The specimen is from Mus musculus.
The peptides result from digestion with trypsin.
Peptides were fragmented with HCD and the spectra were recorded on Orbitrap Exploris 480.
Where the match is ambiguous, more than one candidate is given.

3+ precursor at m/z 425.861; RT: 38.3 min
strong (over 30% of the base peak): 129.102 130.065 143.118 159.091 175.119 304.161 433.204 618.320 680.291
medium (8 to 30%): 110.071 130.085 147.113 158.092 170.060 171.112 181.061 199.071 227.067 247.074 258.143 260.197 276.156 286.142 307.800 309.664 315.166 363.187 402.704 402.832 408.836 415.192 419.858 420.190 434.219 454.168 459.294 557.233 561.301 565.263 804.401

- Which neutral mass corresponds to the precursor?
  1274.561 Da. Working: subtract the proton mass 1.00728 from the m/z, then multiply by 3.

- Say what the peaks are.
  y1-NH3 158.092
imm. W 159.091
y1 175.119
b2-NH3 227.067
internal KE 258.143
y2 304.161
y5++ 309.664
internal GKE 315.166
y6++ 402.704
y3-H2O 415.192
prec-H2O+++ 419.858
prec-NH3+++ 420.190
y3 433.204
b4-H2O 454.168
y4 561.301
y5 618.320
y6 804.401

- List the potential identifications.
  QDNNWGKEER (almost certain)